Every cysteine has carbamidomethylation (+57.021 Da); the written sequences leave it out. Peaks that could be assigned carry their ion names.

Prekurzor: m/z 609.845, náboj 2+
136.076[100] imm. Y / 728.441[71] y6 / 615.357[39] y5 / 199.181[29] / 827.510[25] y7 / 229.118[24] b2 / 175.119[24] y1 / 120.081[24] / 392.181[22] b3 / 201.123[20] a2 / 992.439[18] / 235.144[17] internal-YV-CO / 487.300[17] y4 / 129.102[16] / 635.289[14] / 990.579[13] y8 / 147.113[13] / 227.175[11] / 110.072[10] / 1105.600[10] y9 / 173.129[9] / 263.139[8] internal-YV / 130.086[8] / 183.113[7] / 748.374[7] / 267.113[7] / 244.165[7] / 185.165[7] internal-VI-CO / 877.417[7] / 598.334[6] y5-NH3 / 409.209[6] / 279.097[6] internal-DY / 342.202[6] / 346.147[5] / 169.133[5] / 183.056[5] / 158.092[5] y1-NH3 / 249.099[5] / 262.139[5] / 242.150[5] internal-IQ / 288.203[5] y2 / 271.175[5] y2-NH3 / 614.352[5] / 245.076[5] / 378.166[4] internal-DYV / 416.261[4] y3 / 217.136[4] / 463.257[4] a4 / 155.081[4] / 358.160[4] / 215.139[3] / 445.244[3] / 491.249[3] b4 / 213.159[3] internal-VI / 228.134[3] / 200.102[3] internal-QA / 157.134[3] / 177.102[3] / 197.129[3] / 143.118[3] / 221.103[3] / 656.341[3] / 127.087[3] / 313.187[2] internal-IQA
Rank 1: LDYVIQAQLR
ID confidence: very high, 99%
Calculated mass: 1217.6768 Da
Intensity explained: 62%
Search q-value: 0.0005
Residues whose order the peaks leave open: none

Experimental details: Species listed for the study: Spodoptera frugiperda and Trichoplusia ni. Sample conditions: strain: Sf21; material: cells; extract: tryptic peptides, high pH reversed-phase prefractionated; method: MaxQuant Andromeda peak list, HCD FTMS. Protease used: trypsin. Note that fragments of known charge are reported as if singly charged.